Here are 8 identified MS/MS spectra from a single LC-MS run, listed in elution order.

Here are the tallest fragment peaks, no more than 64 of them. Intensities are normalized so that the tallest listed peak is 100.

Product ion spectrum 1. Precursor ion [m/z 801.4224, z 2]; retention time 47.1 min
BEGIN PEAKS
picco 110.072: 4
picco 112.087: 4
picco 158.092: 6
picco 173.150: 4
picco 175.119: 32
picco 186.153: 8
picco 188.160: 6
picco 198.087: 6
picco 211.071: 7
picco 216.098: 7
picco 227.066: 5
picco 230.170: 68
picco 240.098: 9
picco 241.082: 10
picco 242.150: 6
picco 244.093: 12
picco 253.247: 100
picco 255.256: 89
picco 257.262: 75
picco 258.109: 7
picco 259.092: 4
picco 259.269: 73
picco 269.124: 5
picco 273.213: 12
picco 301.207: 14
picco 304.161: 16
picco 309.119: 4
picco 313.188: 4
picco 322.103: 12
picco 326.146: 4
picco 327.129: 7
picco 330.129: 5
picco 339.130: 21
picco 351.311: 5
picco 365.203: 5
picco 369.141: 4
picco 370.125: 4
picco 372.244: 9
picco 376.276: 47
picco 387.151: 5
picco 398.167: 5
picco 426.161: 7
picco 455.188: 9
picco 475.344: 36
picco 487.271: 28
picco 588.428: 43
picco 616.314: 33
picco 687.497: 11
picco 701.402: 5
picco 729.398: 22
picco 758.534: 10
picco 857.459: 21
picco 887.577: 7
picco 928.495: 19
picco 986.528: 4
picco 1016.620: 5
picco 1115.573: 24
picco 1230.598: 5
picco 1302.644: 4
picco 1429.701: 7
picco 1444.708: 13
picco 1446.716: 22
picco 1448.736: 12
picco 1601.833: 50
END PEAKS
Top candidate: (tmt)-AADELQALQEER
Confidence: 99%
Mods: a TMT 6/10/11-plex tag on the N-terminus
Calculated mass: 1600.8260 Da
Error: +2.7 ppm
Fragment ions:
BEGIN PEAKS
picco 110.072: 4 <n/a>
picco 112.087: 4 <immonium R-17>
picco 158.092: 6 <y(1)-17>
picco 173.150: 4 <n/a>
picco 175.119: 32 <y(1)>
picco 186.153: 8 <n/a>
picco 188.160: 6 <n/a>
picco 198.087: 6 <n/a>
picco 211.071: 7 <n/a>
picco 216.098: 7 <n/a>
picco 227.066: 5 <n/a>
picco 230.170: 68 <intact tag>
picco 240.098: 9 <n/a>
picco 241.082: 10 <n/a>
picco 242.150: 6 <n/a>
picco 244.093: 12 <n/a>
picco 253.247: 100 <n/a>
picco 255.256: 89 <n/a>
picco 257.262: 75 <n/a>
picco 258.109: 7 <n/a>
picco 259.092: 4 <n/a>
picco 259.269: 73 <n/a>
picco 269.124: 5 <n/a>
picco 273.213: 12 <a(1)>
picco 301.207: 14 <b(1)>
picco 304.161: 16 <y(2)>
picco 309.119: 4 <n/a>
picco 313.188: 4 <internal LQA>
picco 322.103: 12 <n/a>
picco 326.146: 4 <n/a>
picco 327.129: 7 <n/a>
picco 330.129: 5 <n/a>
picco 339.130: 21 <n/a>
picco 351.311: 5 <n/a>
picco 365.203: 5 <n/a>
picco 369.141: 4 <internal QEE-18>
picco 370.125: 4 <n/a>
picco 372.244: 9 <b(2)>
picco 376.276: 47 <n/a>
picco 387.151: 5 <internal QEE>
picco 398.167: 5 <n/a>
picco 426.161: 7 <n/a>
picco 455.188: 9 <n/a>
picco 475.344: 36 <n/a>
picco 487.271: 28 <b(3)>
picco 588.428: 43 <n/a>
picco 616.314: 33 <b(4)>
picco 687.497: 11 <n/a>
picco 701.402: 5 <a(5)>
picco 729.398: 22 <b(5)>
picco 758.534: 10 <n/a>
picco 857.459: 21 <b(6)>
picco 887.577: 7 <n/a>
picco 928.495: 19 <b(7)>
picco 986.528: 4 <y(8)>
picco 1016.620: 5 <n/a>
picco 1115.573: 24 <y(9)>
picco 1230.598: 5 <y(10)>
picco 1302.644: 4 <n/a>
picco 1429.701: 7 <n/a>
picco 1444.708: 13 <n/a>
picco 1446.716: 22 <n/a>
picco 1448.736: 12 <n/a>
picco 1601.833: 50 <precursor>
END PEAKS

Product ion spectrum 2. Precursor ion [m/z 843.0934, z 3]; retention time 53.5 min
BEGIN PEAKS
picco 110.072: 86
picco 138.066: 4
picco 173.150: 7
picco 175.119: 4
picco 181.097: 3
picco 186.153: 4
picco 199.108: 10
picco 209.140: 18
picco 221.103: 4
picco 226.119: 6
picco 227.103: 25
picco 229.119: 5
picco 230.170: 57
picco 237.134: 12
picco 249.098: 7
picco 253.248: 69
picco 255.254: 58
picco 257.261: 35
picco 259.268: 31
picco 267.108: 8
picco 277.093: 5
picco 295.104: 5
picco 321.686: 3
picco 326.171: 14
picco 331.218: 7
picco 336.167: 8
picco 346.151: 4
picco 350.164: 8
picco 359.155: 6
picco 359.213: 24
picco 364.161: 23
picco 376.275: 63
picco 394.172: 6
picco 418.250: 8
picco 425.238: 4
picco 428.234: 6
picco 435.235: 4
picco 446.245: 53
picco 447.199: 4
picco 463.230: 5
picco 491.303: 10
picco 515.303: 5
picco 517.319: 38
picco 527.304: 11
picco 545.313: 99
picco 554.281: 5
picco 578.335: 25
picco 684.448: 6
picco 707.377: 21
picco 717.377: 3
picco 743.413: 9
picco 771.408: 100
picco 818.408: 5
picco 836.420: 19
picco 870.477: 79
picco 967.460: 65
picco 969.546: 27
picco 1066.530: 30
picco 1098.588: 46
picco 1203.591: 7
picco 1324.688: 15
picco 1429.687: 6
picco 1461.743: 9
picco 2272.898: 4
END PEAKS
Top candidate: (tmt)-ESVPEVVEPEHVMEESDK(tmt)
Confidence: 99%
Mods: a TMT 6/10/11-plex tag on the N-terminus and a TMT 6/10/11-plex tag on K18
Calculated mass: 2526.2565 Da
Error: +0.7 ppm
Fragment ions:
BEGIN PEAKS
picco 110.072: 86 <immonium H>
picco 138.066: 4 <n/a>
picco 173.150: 7 <n/a>
picco 175.119: 4 <n/a>
picco 181.097: 3 <n/a>
picco 186.153: 4 <n/a>
picco 199.108: 10 <internal PE-28>
picco 209.140: 18 <internal HV-28>
picco 221.103: 4 <n/a>
picco 226.119: 6 <n/a>
picco 227.103: 25 <internal PE>
picco 229.119: 5 <internal EV>
picco 230.170: 57 <intact tag>
picco 237.134: 12 <internal HV>
picco 249.098: 7 <internal EH-18>
picco 253.248: 69 <n/a>
picco 255.254: 58 <n/a>
picco 257.261: 35 <n/a>
picco 259.268: 31 <n/a>
picco 267.108: 8 <internal EH>
picco 277.093: 5 <n/a>
picco 295.104: 5 <n/a>
picco 321.686: 3 <n/a>
picco 326.171: 14 <internal VPE>
picco 331.218: 7 <a(1)>
picco 336.167: 8 <n/a>
picco 346.151: 4 <internal PEH-18>
picco 350.164: 8 <n/a>
picco 359.155: 6 <n/a>
picco 359.213: 24 <b(1)>
picco 364.161: 23 <internal PEH>
picco 376.275: 63 <y(1)>
picco 394.172: 6 <n/a>
picco 418.250: 8 <a(2)>
picco 425.238: 4 <internal VPEV>
picco 428.234: 6 <b(2)-18>
picco 435.235: 4 <n/a>
picco 446.245: 53 <b(2)>
picco 447.199: 4 <n/a>
picco 463.230: 5 <internal PEHV>
picco 491.303: 10 <y(2)>
picco 515.303: 5 <n/a>
picco 517.319: 38 <a(3)>
picco 527.304: 11 <b(3)-18>
picco 545.313: 99 <b(3)>
picco 554.281: 5 <internal PEVVE>
picco 578.335: 25 <y(3)>
picco 684.448: 6 <n/a>
picco 707.377: 21 <y(4)>
picco 717.377: 3 <n/a>
picco 743.413: 9 <a(5)>
picco 771.408: 100 <b(5)>
picco 818.408: 5 <y(5)-18>
picco 836.420: 19 <y(5)>
picco 870.477: 79 <b(6)>
picco 967.460: 65 <y(6)>
picco 969.546: 27 <b(7)>
picco 1066.530: 30 <y(7)>
picco 1098.588: 46 <b(8)>
picco 1203.591: 7 <y(8)>
picco 1324.688: 15 <b(10)>
picco 1429.687: 6 <y(10)>
picco 1461.743: 9 <b(11)>
picco 2272.898: 4 <n/a>
END PEAKS

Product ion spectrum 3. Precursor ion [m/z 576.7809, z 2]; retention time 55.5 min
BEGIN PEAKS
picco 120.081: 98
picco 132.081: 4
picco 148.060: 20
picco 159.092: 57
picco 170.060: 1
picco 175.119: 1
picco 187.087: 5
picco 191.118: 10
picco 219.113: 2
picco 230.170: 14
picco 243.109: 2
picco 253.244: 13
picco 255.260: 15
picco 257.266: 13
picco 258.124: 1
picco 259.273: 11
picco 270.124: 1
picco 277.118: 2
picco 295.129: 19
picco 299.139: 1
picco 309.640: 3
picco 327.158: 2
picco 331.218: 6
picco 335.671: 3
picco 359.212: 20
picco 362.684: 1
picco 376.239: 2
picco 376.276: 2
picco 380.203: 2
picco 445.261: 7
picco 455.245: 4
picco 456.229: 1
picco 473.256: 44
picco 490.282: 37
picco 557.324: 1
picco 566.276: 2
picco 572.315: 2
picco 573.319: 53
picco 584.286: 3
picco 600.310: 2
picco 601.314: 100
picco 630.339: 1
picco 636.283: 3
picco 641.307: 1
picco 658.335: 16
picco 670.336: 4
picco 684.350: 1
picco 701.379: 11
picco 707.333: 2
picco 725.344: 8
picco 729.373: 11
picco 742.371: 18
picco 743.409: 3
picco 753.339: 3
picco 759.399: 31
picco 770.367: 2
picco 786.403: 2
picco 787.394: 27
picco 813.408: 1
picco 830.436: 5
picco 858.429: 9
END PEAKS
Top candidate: (tmt)-ENQWAFE
Confidence: 95%
Mods: a TMT 6/10/11-plex tag on the N-terminus
Calculated mass: 1151.5450 Da
Error: +1.9 ppm
Fragment ions:
BEGIN PEAKS
picco 120.081: 98 <immonium F>
picco 132.081: 4 <n/a>
picco 148.060: 20 <y(1)>
picco 159.092: 57 <immonium W>
picco 170.060: 1 <n/a>
picco 175.119: 1 <n/a>
picco 187.087: 5 <n/a>
picco 191.118: 10 <internal AF-28>
picco 219.113: 2 <internal AF>
picco 230.170: 14 <intact tag>
picco 243.109: 2 <internal NQ>
picco 253.244: 13 <n/a>
picco 255.260: 15 <n/a>
picco 257.266: 13 <n/a>
picco 258.124: 1 <internal WA>
picco 259.273: 11 <n/a>
picco 270.124: 1 <n/a>
picco 277.118: 2 <y(2)-18>
picco 295.129: 19 <y(2)>
picco 299.139: 1 <n/a>
picco 309.640: 3 <n/a>
picco 327.158: 2 <n/a>
picco 331.218: 6 <a(1)>
picco 335.671: 3 <n/a>
picco 359.212: 20 <b(1)>
picco 362.684: 1 <n/a>
picco 376.239: 2 <n/a>
picco 376.276: 2 <n/a>
picco 380.203: 2 <n/a>
picco 445.261: 7 <a(2)>
picco 455.245: 4 <b(2)-18>
picco 456.229: 1 <b(2)-17>
picco 473.256: 44 <b(2)>
picco 490.282: 37 <n/a>
picco 557.324: 1 <n/a>
picco 566.276: 2 <n/a>
picco 572.315: 2 <n/a>
picco 573.319: 53 <a(3)>
picco 584.286: 3 <b(3)-17>
picco 600.310: 2 <n/a>
picco 601.314: 100 <b(3)>
picco 630.339: 1 <n/a>
picco 636.283: 3 <n/a>
picco 641.307: 1 <n/a>
picco 658.335: 16 <n/a>
picco 670.336: 4 <n/a>
picco 684.350: 1 <n/a>
picco 701.379: 11 <n/a>
picco 707.333: 2 <n/a>
picco 725.344: 8 <n/a>
picco 729.373: 11 <n/a>
picco 742.371: 18 <n/a>
picco 743.409: 3 <n/a>
picco 753.339: 3 <n/a>
picco 759.399: 31 <a(4)>
picco 770.367: 2 <b(4)-17>
picco 786.403: 2 <n/a>
picco 787.394: 27 <b(4)>
picco 813.408: 1 <n/a>
picco 830.436: 5 <a(5)>
picco 858.429: 9 <b(5)>
END PEAKS

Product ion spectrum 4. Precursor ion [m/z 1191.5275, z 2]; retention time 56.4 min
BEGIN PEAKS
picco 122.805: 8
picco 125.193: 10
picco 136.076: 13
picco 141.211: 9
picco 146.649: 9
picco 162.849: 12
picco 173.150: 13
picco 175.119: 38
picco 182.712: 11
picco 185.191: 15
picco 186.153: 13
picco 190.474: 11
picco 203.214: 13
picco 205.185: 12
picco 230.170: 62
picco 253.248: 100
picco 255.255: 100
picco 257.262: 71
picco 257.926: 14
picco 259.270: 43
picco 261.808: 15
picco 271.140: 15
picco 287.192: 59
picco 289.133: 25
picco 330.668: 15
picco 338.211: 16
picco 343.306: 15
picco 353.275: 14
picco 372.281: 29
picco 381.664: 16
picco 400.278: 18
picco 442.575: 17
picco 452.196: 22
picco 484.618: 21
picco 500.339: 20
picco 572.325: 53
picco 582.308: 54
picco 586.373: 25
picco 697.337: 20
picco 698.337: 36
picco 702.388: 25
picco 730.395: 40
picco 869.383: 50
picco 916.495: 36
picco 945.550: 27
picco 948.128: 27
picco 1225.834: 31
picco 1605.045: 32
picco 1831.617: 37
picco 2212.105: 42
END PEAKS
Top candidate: (tmt)-GIGDGTVSYGM(ox)DDGDDIYMR
Confidence: 90%
Mods: a TMT 6/10/11-plex tag on the N-terminus and oxidation on M11
Calculated mass: 2381.0354 Da
Error: +2.1 ppm
Fragment ions:
BEGIN PEAKS
picco 122.805: 8 <n/a>
picco 125.193: 10 <n/a>
picco 136.076: 13 <immonium Y>
picco 141.211: 9 <n/a>
picco 146.649: 9 <n/a>
picco 162.849: 12 <n/a>
picco 173.150: 13 <n/a>
picco 175.119: 38 <y(1)>
picco 182.712: 11 <n/a>
picco 185.191: 15 <n/a>
picco 186.153: 13 <n/a>
picco 190.474: 11 <n/a>
picco 203.214: 13 <n/a>
picco 205.185: 12 <n/a>
picco 230.170: 62 <intact tag>
picco 253.248: 100 <n/a>
picco 255.255: 100 <n/a>
picco 257.262: 71 <n/a>
picco 257.926: 14 <n/a>
picco 259.270: 43 <n/a>
picco 261.808: 15 <n/a>
picco 271.140: 15 <n/a>
picco 287.192: 59 <b(1)>
picco 289.133: 25 <y(2)-17>
picco 330.668: 15 <n/a>
picco 338.211: 16 <n/a>
picco 343.306: 15 <n/a>
picco 353.275: 14 <n/a>
picco 372.281: 29 <a(2)>
picco 381.664: 16 <n/a>
picco 400.278: 18 <b(2)>
picco 442.575: 17 <n/a>
picco 452.196: 22 <y(3)-17>
picco 484.618: 21 <n/a>
picco 500.339: 20 <n/a>
picco 572.325: 53 <b(4)>
picco 582.308: 54 <y(4)>
picco 586.373: 25 <n/a>
picco 697.337: 20 <y(5)>
picco 698.337: 36 <n/a>
picco 702.388: 25 <n/a>
picco 730.395: 40 <b(6)>
picco 869.383: 50 <y(7)>
picco 916.495: 36 <b(8)>
picco 945.550: 27 <n/a>
picco 948.128: 27 <n/a>
picco 1225.834: 31 <n/a>
picco 1605.045: 32 <n/a>
picco 1831.617: 37 <n/a>
picco 2212.105: 42 <n/a>
END PEAKS

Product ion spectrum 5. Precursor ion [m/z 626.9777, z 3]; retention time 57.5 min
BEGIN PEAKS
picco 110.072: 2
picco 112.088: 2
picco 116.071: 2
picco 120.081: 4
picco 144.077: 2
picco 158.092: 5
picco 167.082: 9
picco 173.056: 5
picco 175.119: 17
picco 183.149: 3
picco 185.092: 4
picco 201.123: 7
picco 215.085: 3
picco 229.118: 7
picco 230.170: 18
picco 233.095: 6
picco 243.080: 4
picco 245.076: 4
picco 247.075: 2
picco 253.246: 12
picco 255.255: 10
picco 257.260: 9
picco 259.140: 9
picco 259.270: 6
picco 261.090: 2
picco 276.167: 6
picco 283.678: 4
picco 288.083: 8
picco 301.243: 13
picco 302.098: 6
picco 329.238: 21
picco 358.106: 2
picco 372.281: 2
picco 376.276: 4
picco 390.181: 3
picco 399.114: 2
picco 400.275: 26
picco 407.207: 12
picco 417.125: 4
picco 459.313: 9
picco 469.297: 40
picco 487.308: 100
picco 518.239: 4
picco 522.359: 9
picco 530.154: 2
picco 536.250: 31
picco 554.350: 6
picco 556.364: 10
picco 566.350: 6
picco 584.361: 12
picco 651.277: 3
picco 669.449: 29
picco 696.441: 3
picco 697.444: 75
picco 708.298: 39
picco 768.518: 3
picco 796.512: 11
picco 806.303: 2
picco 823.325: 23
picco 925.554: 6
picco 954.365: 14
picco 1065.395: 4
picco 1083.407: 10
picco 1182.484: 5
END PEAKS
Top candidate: (tmt)-VASPIVEMDGDEMTR
Confidence: 99%
Mods: a TMT 6/10/11-plex tag on the N-terminus
Calculated mass: 1877.9066 Da
Error: +2.5 ppm
Fragment ions:
BEGIN PEAKS
picco 110.072: 2 <n/a>
picco 112.088: 2 <immonium R-17>
picco 116.071: 2 <n/a>
picco 120.081: 4 <n/a>
picco 144.077: 2 <n/a>
picco 158.092: 5 <y(1)-17>
picco 167.082: 9 <internal SP-18>
picco 173.056: 5 <internal DG>
picco 175.119: 17 <y(1)>
picco 183.149: 3 <n/a>
picco 185.092: 4 <internal SP>
picco 201.123: 7 <internal VE-28>
picco 215.085: 3 <internal MT-18>
picco 229.118: 7 <internal VE>
picco 230.170: 18 <intact tag>
picco 233.095: 6 <internal MT>
picco 243.080: 4 <internal EM-18>
picco 245.076: 4 <internal DE>
picco 247.075: 2 <internal MD>
picco 253.246: 12 <n/a>
picco 255.255: 10 <n/a>
picco 257.260: 9 <n/a>
picco 259.140: 9 <y(2)-17>
picco 259.270: 6 <n/a>
picco 261.090: 2 <internal EM>
picco 276.167: 6 <y(2)>
picco 283.678: 4 <n/a>
picco 288.083: 8 <internal DGD>
picco 301.243: 13 <a(1)>
picco 302.098: 6 <internal GDE>
picco 329.238: 21 <b(1)>
picco 358.106: 2 <n/a>
picco 372.281: 2 <a(2)>
picco 376.276: 4 <n/a>
picco 390.181: 3 <y(3)-17>
picco 399.114: 2 <n/a>
picco 400.275: 26 <b(2)>
picco 407.207: 12 <y(3)>
picco 417.125: 4 <internal DGDE>
picco 459.313: 9 <a(3)>
picco 469.297: 40 <b(3)-18>
picco 487.308: 100 <b(3)>
picco 518.239: 4 <y(4)-18>
picco 522.359: 9 <n/a>
picco 530.154: 2 <n/a>
picco 536.250: 31 <y(4)>
picco 554.350: 6 <n/a>
picco 556.364: 10 <a(4)>
picco 566.350: 6 <b(4)-18>
picco 584.361: 12 <b(4)>
picco 651.277: 3 <y(5)>
picco 669.449: 29 <a(5)>
picco 696.441: 3 <n/a>
picco 697.444: 75 <b(5)>
picco 708.298: 39 <y(6)>
picco 768.518: 3 <a(6)>
picco 796.512: 11 <b(6)>
picco 806.303: 2 <y(7)-17>
picco 823.325: 23 <y(7)>
picco 925.554: 6 <b(7)>
picco 954.365: 14 <y(8)>
picco 1065.395: 4 <y(9)-18>
picco 1083.407: 10 <y(9)>
picco 1182.484: 5 <y(10)>
END PEAKS

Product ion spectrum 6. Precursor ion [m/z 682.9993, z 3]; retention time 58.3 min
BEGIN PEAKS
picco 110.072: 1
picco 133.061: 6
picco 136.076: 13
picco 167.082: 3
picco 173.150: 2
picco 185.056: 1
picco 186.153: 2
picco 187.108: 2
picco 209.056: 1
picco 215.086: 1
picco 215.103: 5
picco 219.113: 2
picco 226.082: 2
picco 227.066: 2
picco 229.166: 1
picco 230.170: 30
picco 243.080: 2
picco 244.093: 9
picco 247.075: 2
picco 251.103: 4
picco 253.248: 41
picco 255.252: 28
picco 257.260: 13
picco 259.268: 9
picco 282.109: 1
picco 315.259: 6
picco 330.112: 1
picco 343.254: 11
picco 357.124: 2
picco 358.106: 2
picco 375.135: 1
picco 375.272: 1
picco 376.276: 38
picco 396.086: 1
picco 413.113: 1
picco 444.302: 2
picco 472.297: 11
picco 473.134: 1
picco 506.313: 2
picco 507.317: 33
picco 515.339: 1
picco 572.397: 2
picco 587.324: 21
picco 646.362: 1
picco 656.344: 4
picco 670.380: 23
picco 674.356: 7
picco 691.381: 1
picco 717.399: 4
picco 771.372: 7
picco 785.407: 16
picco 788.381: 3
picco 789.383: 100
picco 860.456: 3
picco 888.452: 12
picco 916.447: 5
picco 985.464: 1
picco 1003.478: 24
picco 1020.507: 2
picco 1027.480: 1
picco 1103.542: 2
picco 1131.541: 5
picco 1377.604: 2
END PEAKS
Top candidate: (tmt)-IEDSDVDQMDYMK(tmt)
Confidence: 99%
Mods: a TMT 6/10/11-plex tag on the N-terminus and a TMT 6/10/11-plex tag on K13
Calculated mass: 2045.9691 Da
Error: +3.4 ppm
Fragment ions:
BEGIN PEAKS
picco 110.072: 1 <n/a>
picco 133.061: 6 <n/a>
picco 136.076: 13 <immonium Y>
picco 167.082: 3 <n/a>
picco 173.150: 2 <n/a>
picco 185.056: 1 <n/a>
picco 186.153: 2 <n/a>
picco 187.108: 2 <internal DV-28>
picco 209.056: 1 <n/a>
picco 215.086: 1 <n/a>
picco 215.103: 5 <internal DV>
picco 219.113: 2 <n/a>
picco 226.082: 2 <n/a>
picco 227.066: 2 <n/a>
picco 229.166: 1 <n/a>
picco 230.170: 30 <intact tag>
picco 243.080: 2 <n/a>
picco 244.093: 9 <internal DQ>
picco 247.075: 2 <internal MD>
picco 251.103: 4 <n/a>
picco 253.248: 41 <n/a>
picco 255.252: 28 <n/a>
picco 257.260: 13 <n/a>
picco 259.268: 9 <n/a>
picco 282.109: 1 <n/a>
picco 315.259: 6 <a(1)>
picco 330.112: 1 <n/a>
picco 343.254: 11 <b(1)>
picco 357.124: 2 <n/a>
picco 358.106: 2 <n/a>
picco 375.135: 1 <internal DQM>
picco 375.272: 1 <n/a>
picco 376.276: 38 <y(1)>
picco 396.086: 1 <n/a>
picco 413.113: 1 <n/a>
picco 444.302: 2 <a(2)>
picco 472.297: 11 <b(2)>
picco 473.134: 1 <n/a>
picco 506.313: 2 <n/a>
picco 507.317: 33 <y(2)>
picco 515.339: 1 <n/a>
picco 572.397: 2 <n/a>
picco 587.324: 21 <b(3)>
picco 646.362: 1 <a(4)>
picco 656.344: 4 <b(4)-18>
picco 670.380: 23 <y(3)>
picco 674.356: 7 <b(4)>
picco 691.381: 1 <n/a>
picco 717.399: 4 <n/a>
picco 771.372: 7 <b(5)-18>
picco 785.407: 16 <y(4)>
picco 788.381: 3 <n/a>
picco 789.383: 100 <b(5)>
picco 860.456: 3 <a(6)>
picco 888.452: 12 <b(6)>
picco 916.447: 5 <y(5)>
picco 985.464: 1 <b(7)-18>
picco 1003.478: 24 <b(7)>
picco 1020.507: 2 <n/a>
picco 1027.480: 1 <y(6)-17>
picco 1103.542: 2 <a(8)>
picco 1131.541: 5 <b(8)>
picco 1377.604: 2 <b(10)>
END PEAKS

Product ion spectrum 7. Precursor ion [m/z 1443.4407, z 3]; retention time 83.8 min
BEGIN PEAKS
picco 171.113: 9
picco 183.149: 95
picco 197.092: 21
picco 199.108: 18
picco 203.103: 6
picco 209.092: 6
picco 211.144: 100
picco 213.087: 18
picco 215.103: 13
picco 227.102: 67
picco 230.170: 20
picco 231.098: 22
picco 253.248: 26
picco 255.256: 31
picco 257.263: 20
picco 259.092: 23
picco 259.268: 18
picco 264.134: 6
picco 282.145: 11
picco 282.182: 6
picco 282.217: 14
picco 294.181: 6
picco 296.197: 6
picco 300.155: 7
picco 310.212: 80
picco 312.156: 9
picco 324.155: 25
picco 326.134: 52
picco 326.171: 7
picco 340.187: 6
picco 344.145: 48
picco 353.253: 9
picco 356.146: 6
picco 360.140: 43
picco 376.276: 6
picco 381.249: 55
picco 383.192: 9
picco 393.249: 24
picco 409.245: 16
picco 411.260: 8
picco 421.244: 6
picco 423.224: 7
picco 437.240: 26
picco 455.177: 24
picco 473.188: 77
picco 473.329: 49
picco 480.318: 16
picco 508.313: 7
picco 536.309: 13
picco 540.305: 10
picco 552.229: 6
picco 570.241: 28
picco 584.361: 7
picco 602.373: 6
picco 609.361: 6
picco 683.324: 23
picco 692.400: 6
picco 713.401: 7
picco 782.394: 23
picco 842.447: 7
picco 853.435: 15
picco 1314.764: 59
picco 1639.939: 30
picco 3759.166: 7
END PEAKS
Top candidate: (ac)-ATEEPIVAVETVPEPIVTEPTTITEPEVPEK(tmt)EEPK(tmt)
Confidence: 90%
Mods: acetylation on the N-terminus, a TMT 6/10/11-plex tag on K31 and a TMT 6/10/11-plex tag on K35
Calculated mass: 4327.2868 Da
Error: +3.1 ppm
Fragment ions:
BEGIN PEAKS
picco 171.113: 9 <n/a>
picco 183.149: 95 <n/a>
picco 197.092: 21 <b(2)-18>
picco 199.108: 18 <n/a>
picco 203.103: 6 <n/a>
picco 209.092: 6 <n/a>
picco 211.144: 100 <n/a>
picco 213.087: 18 <n/a>
picco 215.103: 13 <b(2)>
picco 227.102: 67 <n/a>
picco 230.170: 20 <intact tag>
picco 231.098: 22 <n/a>
picco 253.248: 26 <n/a>
picco 255.256: 31 <n/a>
picco 257.263: 20 <n/a>
picco 259.092: 23 <n/a>
picco 259.268: 18 <n/a>
picco 264.134: 6 <n/a>
picco 282.145: 11 <internal AVE-18>
picco 282.182: 6 <n/a>
picco 282.217: 14 <n/a>
picco 294.181: 6 <n/a>
picco 296.197: 6 <n/a>
picco 300.155: 7 <internal AVE>
picco 310.212: 80 <internal PIV>
picco 312.156: 9 <n/a>
picco 324.155: 25 <internal PEP>
picco 326.134: 52 <b(3)-18>
picco 326.171: 7 <internal VPE>
picco 340.187: 6 <internal EPI>
picco 344.145: 48 <b(3)>
picco 353.253: 9 <n/a>
picco 356.146: 6 <internal EEP>
picco 360.140: 43 <internal TEE>
picco 376.276: 6 <y(1)>
picco 381.249: 55 <internal PIVA>
picco 383.192: 9 <n/a>
picco 393.249: 24 <n/a>
picco 409.245: 16 <n/a>
picco 411.260: 8 <internal PIVT>
picco 421.244: 6 <n/a>
picco 423.224: 7 <internal VPEP>
picco 437.240: 26 <internal PEPI>
picco 455.177: 24 <b(4)-18>
picco 473.188: 77 <b(4)>
picco 473.329: 49 <y(2)>
picco 480.318: 16 <internal PIVAV>
picco 508.313: 7 <n/a>
picco 536.309: 13 <internal PEPIV>
picco 540.305: 10 <internal PIVTE>
picco 552.229: 6 <b(5)-18>
picco 570.241: 28 <b(5)>
picco 584.361: 7 <y(3)-18>
picco 602.373: 6 <y(3)>
picco 609.361: 6 <y(6)(2+)>
picco 683.324: 23 <b(6)>
picco 692.400: 6 <n/a>
picco 713.401: 7 <y(4)-18>
picco 782.394: 23 <b(7)>
picco 842.447: 7 <internal PEK(tmt)EE>
picco 853.435: 15 <b(8)>
picco 1314.764: 59 <y(7)>
picco 1639.939: 30 <y(10)>
picco 3759.166: 7 <n/a>
END PEAKS

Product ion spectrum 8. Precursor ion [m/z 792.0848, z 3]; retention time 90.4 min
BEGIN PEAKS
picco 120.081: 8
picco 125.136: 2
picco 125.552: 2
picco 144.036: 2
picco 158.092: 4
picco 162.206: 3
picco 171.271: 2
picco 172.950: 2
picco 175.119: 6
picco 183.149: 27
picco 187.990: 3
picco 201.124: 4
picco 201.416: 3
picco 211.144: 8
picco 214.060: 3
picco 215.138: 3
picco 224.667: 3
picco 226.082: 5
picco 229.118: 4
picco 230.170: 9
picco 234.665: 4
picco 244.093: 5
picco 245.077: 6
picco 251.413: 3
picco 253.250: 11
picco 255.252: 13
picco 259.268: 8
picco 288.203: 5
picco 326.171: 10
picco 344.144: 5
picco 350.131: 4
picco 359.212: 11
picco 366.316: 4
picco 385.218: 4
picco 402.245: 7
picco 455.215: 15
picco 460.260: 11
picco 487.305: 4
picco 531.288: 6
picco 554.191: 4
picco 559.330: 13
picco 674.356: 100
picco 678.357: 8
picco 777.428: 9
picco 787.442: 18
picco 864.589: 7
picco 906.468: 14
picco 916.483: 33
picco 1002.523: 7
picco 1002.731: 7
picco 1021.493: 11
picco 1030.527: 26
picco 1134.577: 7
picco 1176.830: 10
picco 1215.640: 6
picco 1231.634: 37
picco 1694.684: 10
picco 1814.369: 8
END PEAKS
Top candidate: (tmt)-ETVDLENIPIDEVFENLR
Confidence: 99%
Mods: a TMT 6/10/11-plex tag on the N-terminus
Calculated mass: 2373.2267 Da
Error: +2.5 ppm
Fragment ions:
BEGIN PEAKS
picco 120.081: 8 <immonium F>
picco 125.136: 2 <n/a>
picco 125.552: 2 <n/a>
picco 144.036: 2 <n/a>
picco 158.092: 4 <y(1)-17>
picco 162.206: 3 <n/a>
picco 171.271: 2 <n/a>
picco 172.950: 2 <n/a>
picco 175.119: 6 <y(1)>
picco 183.149: 27 <internal IP-28>
picco 187.990: 3 <n/a>
picco 201.124: 4 <internal TV>
picco 201.416: 3 <n/a>
picco 211.144: 8 <internal IP>
picco 214.060: 3 <n/a>
picco 215.138: 3 <n/a>
picco 224.667: 3 <n/a>
picco 226.082: 5 <internal EN-18>
picco 229.118: 4 <internal DL>
picco 230.170: 9 <intact tag>
picco 234.665: 4 <n/a>
picco 244.093: 5 <internal EN>
picco 245.077: 6 <internal DE>
picco 251.413: 3 <n/a>
picco 253.250: 11 <n/a>
picco 255.252: 13 <n/a>
picco 259.268: 8 <n/a>
picco 288.203: 5 <y(2)>
picco 326.171: 10 <internal PID>
picco 344.144: 5 <internal DEV>
picco 350.131: 4 <n/a>
picco 359.212: 11 <b(1)>
picco 366.316: 4 <n/a>
picco 385.218: 4 <y(3)-17>
picco 402.245: 7 <y(3)>
picco 455.215: 15 <internal PIDE>
picco 460.260: 11 <b(2)>
picco 487.305: 4 <n/a>
picco 531.288: 6 <y(4)>
picco 554.191: 4 <n/a>
picco 559.330: 13 <b(3)>
picco 674.356: 100 <b(4)>
picco 678.357: 8 <y(5)>
picco 777.428: 9 <y(6)>
picco 787.442: 18 <b(5)>
picco 864.589: 7 <n/a>
picco 906.468: 14 <y(7)>
picco 916.483: 33 <b(6)>
picco 1002.523: 7 <n/a>
picco 1002.731: 7 <n/a>
picco 1021.493: 11 <y(8)>
picco 1030.527: 26 <b(7)>
picco 1134.577: 7 <y(9)>
picco 1176.830: 10 <n/a>
picco 1215.640: 6 <n/a>
picco 1231.634: 37 <y(10)>
picco 1694.684: 10 <n/a>
picco 1814.369: 8 <n/a>
END PEAKS

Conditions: In terms of species, the sample is from Lathyrus oleraceus subsp. oleraceus. Conditions of this sample: material: seed protein isolate. Enzyme: trypsin. Acquisition was done on Q Exactive.